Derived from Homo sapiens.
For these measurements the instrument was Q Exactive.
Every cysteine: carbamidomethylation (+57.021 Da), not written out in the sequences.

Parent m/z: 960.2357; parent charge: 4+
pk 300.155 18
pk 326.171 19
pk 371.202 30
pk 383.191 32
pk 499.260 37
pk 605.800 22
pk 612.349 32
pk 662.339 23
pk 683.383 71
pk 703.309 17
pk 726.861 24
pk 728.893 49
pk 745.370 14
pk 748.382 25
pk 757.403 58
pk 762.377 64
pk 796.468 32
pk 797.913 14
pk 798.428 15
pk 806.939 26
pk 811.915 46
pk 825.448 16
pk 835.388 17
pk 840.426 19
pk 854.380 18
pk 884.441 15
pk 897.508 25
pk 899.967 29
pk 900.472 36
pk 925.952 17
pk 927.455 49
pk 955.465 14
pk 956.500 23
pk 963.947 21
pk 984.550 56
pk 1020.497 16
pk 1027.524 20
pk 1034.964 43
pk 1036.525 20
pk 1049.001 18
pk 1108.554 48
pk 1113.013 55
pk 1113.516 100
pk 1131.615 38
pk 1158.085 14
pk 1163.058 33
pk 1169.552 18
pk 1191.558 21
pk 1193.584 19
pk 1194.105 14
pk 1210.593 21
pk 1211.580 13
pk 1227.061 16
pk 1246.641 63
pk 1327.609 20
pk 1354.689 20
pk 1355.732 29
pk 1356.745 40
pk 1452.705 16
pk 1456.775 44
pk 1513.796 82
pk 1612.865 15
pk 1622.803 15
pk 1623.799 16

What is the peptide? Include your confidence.
MAINHTGEKEVLEAVGSCLGEVGPIDFSTIAIQHSK (confidence 99%)

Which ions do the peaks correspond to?
300.155 internal EAV | 326.171 internal PID | 371.202 y3 | 383.191 internal EVGP | 499.260 y4 | 605.800 b11²⁺ | 612.349 y5 | 662.339 b12²⁺ | 683.383 y6 | 726.861 b13²⁺ | 728.893 y13²⁺ | 757.403 y14²⁺ | 762.377 b14²⁺ | 796.468 y7 | 798.428 y15-NH3²⁺ | 806.939 y15²⁺ | 811.915 b15²⁺ | 840.426 b16²⁺ | 854.380 b8 | 897.508 y8 | 899.967 y17²⁺ | 900.472 y17²⁺ M+1 | 956.500 y18²⁺ | 963.947 b18²⁺ | 984.550 y9 | 1020.497 b19²⁺ | 1027.524 y19-H2O²⁺ | 1036.525 y19²⁺ | 1049.001 b20²⁺ | 1108.554 y21²⁺ | 1113.516 b21²⁺ | 1131.615 y10 | 1158.085 y22²⁺ | 1163.058 b22²⁺ | 1191.558 b23²⁺ | 1193.584 y23²⁺ | 1194.105 y23²⁺ M+1 | 1210.593 b11 | 1211.580 b11 M+1 | 1246.641 y11 | 1452.705 b13 | 1456.775 y13 | 1513.796 y14 | 1612.865 y15 | 1622.803 b15 | 1623.799 b15 M+1

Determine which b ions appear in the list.
b8, b11, b12, b13, b14, b15, b16, b18, b19, b20, b21, b22 and b23.